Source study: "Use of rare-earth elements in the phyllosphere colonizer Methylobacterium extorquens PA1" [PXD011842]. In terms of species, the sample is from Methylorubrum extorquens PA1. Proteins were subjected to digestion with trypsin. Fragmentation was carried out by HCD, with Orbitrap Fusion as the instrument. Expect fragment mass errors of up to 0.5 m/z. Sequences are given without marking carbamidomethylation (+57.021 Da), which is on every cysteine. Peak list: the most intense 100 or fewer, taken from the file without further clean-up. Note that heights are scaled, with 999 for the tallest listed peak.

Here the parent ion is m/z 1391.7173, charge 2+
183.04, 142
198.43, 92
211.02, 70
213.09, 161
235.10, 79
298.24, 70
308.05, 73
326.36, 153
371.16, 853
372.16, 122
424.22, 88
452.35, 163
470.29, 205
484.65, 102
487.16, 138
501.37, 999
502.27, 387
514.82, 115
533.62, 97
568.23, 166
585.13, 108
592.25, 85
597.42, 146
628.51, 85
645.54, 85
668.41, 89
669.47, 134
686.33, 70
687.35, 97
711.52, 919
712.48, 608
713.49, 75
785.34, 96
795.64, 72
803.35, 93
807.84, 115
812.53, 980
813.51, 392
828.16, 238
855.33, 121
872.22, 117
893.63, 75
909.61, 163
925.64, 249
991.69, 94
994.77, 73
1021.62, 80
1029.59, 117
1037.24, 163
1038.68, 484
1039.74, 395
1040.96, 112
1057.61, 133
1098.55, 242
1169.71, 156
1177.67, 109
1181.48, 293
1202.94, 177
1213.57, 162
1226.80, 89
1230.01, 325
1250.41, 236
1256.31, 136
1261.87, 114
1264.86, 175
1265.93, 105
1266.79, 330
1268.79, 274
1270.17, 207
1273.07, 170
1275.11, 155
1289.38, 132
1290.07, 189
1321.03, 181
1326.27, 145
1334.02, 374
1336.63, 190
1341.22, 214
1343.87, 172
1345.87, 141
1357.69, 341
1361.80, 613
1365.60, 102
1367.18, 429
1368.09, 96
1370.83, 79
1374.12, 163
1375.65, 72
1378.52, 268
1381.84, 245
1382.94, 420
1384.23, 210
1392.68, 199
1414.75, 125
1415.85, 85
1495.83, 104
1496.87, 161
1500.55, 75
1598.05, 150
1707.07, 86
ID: CPIVDTWWQTETGGILITPLPGATR [99%]
PTMs: only the fixed ones; Bonds covered: 9 of 24; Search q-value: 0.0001; Organism: Methylorubrum extorquens; Order not shown by the fragments: C1-I3, D5-T6, W7-T10, E11-I15, P19-L20, P21-R25
Fragment ions: y5 (501.37) | y7 (711.52) | y8 (812.53) | y9 (925.64) | y10 (1038.68) | y15 (1495.83) | b3 (371.16) | b4 (470.29) | b6 (686.33) | y6-NH3 (597.42) | y8-NH3 (795.64) | y10-NH3 (1021.62) | y17-H2O (1707.07) | b4-H2O (452.35) | b6-H2O (668.41) | p-H2O²⁺ (1382.94) | b3 M+1 (372.16) | y5 M+1 (502.27) | y8 M+1 (813.51) | y10 M+1 (1039.74)